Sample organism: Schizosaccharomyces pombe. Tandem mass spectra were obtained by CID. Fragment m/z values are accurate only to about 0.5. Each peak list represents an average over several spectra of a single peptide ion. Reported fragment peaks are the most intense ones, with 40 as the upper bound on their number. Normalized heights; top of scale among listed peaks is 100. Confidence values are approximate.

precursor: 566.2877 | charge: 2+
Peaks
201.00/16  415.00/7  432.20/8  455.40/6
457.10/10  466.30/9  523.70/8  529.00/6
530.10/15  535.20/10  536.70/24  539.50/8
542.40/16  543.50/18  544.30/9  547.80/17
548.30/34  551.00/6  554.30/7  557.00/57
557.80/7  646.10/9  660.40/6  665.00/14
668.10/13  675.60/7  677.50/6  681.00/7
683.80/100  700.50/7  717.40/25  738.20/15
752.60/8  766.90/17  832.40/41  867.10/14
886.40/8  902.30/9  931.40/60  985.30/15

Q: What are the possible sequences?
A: {"AEVDGVEWVK": "99%"}

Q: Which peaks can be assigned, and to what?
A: {"931.40": "y8+", "557.00": "precursor-H2O++", "832.40": "y7+", "717.40": "y6+", "201.00": "b2+", "985.30": "b9+", "466.30": "y8++", "432.20": "y3+", "886.40": "b8+", "415.00": "b4+", "660.40": "y5+"}